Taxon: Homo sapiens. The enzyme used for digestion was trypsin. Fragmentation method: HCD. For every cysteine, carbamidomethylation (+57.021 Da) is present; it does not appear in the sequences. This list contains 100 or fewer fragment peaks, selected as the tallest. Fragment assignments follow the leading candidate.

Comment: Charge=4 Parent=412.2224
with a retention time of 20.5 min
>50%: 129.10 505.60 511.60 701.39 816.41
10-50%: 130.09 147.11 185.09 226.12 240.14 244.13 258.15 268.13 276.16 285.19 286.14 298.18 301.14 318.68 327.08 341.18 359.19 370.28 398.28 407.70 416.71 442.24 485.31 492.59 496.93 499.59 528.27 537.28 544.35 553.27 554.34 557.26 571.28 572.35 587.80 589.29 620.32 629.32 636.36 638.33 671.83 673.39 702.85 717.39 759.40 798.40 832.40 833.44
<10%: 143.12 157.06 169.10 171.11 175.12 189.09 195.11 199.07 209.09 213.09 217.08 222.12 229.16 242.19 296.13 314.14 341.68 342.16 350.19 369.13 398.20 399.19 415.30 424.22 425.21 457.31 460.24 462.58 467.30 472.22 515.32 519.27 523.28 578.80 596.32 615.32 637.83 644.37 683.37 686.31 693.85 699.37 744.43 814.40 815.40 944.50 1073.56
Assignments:
147.11,y1
276.16,y2
511.60,y13^3+
129.10,y1-H2O
130.09,y1-NH3
258.15,y2-H2O
815.40,y7-NH3
693.85,y12-NH3^2+
Leading candidate: LQ(deam)QTTQLIKEADEK
Reliability: outside chance
Next best: LQQTTQ(deam)LIKEADEK [outside chance]; LQQ(deam)TTQLIKEADEK [outside chance]
Same sequence; the site is what is uncertain.
Precursor neutral mass: 1644.860 Da